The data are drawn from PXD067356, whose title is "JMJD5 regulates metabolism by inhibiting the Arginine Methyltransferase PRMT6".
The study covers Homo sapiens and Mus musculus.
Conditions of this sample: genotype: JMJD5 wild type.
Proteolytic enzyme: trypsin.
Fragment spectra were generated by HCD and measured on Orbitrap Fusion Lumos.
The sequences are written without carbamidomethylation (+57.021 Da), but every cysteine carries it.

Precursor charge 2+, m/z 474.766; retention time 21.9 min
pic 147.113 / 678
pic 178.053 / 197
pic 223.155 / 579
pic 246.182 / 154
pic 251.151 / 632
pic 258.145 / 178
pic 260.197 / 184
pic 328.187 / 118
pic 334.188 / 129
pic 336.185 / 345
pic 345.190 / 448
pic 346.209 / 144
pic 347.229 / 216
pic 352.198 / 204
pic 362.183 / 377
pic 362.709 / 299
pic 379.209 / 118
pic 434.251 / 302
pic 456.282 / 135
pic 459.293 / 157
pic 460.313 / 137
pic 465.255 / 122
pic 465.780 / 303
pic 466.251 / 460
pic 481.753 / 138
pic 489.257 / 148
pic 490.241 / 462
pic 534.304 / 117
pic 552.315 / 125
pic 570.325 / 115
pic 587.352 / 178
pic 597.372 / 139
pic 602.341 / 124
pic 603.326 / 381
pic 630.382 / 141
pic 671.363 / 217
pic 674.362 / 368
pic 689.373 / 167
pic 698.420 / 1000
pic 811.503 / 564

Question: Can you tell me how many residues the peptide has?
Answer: Its length is 8 residues.

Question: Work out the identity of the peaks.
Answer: y1 +K (147.113), y3 +AQ (346.209), y4 +I (459.293), y5 +Q (587.352), y6 2+ +H (362.709), b3 +(pyro)-QIH (362.183), b4 +Q (490.241), b5 +I (603.326), b6 +A (674.362), y2-NH3 (258.145), y5-NH3 (570.325), a3 (334.188), parent-NH3 2+ (466.251), internal-IHQ (379.209)

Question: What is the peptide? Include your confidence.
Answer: (pyro)-QIHQIAQK
Confidence in the match: 99%
Further peaks fit a co-eluting peptide: HLTHLSLK, charge 2, m/z 474.79; its peaks: b2 (251.151), y2 (260.197), y3 (347.229), b3 (352.198), y4 (460.313), b4 (489.257), y5 (597.372), b5 (602.341), b6 (689.373), y6 (698.420), y7 (811.503)